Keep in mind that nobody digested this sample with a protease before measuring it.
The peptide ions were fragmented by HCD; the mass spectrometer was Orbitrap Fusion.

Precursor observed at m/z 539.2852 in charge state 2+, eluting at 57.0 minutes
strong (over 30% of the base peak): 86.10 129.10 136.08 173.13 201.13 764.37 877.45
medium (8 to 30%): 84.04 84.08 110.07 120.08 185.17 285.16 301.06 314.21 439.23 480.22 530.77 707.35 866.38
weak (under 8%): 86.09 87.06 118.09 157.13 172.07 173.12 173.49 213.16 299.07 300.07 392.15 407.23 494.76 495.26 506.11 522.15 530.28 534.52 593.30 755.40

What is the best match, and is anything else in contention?
SILGNLKDM(+15.99)A (firm, 99%)

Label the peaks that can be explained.
84.08,imm. K-NH3
86.10,imm. L/I
87.06,imm. N
172.07,internal-GN
173.13,a2
201.13,b2
285.16,internal-LGN
314.21,b3
407.23,y8-CH4SO 2+
439.23,y8 2+
480.22,y4
494.76,b9 2+
530.28,precursor-H2O 2+
530.77,precursor-NH3 2+
593.30,y5
707.35,y6
764.37,y7
877.45,y8

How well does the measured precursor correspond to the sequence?
Referenced to the computed m/z of 539.2841, the error is +2.1 ppm.

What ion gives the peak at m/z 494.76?
What appears at m/z 494.76 is b9 2+, namely the first 9 residues (SILGNLKDM), charge 2+.

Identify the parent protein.
Synaptosomal-associated protein 23 (SNAP23, O00161), residues 161 to 170.